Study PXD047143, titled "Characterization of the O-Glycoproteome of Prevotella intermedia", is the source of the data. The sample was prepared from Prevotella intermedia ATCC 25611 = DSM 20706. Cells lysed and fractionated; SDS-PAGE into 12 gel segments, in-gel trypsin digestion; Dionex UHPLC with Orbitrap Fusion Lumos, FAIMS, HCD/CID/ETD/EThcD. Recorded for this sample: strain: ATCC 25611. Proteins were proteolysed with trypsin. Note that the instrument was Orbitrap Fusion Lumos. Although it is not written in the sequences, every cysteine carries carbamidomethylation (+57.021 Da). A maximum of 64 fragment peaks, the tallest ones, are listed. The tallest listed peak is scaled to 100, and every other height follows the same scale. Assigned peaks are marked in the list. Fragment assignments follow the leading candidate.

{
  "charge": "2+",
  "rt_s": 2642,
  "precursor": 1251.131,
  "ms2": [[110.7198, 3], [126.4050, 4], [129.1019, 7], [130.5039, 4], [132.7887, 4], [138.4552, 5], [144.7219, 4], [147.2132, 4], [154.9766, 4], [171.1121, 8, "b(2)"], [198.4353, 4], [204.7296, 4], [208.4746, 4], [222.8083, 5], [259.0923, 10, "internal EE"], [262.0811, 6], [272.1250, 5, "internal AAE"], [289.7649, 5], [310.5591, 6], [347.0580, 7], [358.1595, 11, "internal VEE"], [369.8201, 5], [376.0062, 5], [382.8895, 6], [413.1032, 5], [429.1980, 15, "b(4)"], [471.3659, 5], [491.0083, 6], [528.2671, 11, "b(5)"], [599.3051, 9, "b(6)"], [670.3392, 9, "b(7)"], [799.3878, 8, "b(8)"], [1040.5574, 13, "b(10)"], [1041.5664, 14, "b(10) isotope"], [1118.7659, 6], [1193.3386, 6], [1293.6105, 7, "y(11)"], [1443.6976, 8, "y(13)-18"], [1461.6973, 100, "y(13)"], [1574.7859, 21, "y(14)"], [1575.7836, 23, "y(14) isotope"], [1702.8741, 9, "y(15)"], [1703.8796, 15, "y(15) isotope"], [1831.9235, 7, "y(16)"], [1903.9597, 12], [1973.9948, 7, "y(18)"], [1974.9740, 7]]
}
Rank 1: AVEEVAAEKLPAGYTYEFSGLTR, highly likely
Formula: C113H173N27O37